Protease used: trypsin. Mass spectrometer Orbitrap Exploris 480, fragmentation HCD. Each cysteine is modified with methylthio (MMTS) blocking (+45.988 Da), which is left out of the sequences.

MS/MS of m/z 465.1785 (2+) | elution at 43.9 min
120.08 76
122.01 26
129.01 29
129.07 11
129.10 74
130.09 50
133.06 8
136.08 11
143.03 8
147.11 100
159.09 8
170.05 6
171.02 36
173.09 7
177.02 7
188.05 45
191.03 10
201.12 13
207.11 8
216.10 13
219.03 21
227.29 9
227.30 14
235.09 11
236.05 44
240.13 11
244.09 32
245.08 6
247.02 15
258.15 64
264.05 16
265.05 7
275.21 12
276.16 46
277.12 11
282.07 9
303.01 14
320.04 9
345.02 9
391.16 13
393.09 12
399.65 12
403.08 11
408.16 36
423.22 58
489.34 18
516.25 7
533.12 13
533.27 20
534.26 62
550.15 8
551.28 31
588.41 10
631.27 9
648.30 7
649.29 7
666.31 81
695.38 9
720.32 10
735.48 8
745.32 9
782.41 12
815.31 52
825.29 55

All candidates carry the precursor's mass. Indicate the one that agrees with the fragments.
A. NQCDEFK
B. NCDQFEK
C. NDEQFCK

NCDQFEK, candidate B. Series b and y, matched ions: 4 for A, 7 for B and 3 for C.

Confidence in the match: 0.99
Peak annotations: y1 at 147.11; y2 at 276.16; y3 at 423.22; y4 at 551.28; y5 at 666.31; y6 at 815.31; b2 at 264.05; y1-H2O at 129.10; y1-NH3 at 130.09; y2-H2O at 258.15; y4-H2O at 533.27; y4-NH3 at 534.26; y5-H2O at 648.30; b2-NH3 at 247.02; a2 at 236.05; DQ-CO internal at 216.10; DQ internal at 244.09; FE internal at 277.12; DQF internal at 391.16; CDQ internal at 393.09; F immonium at 120.08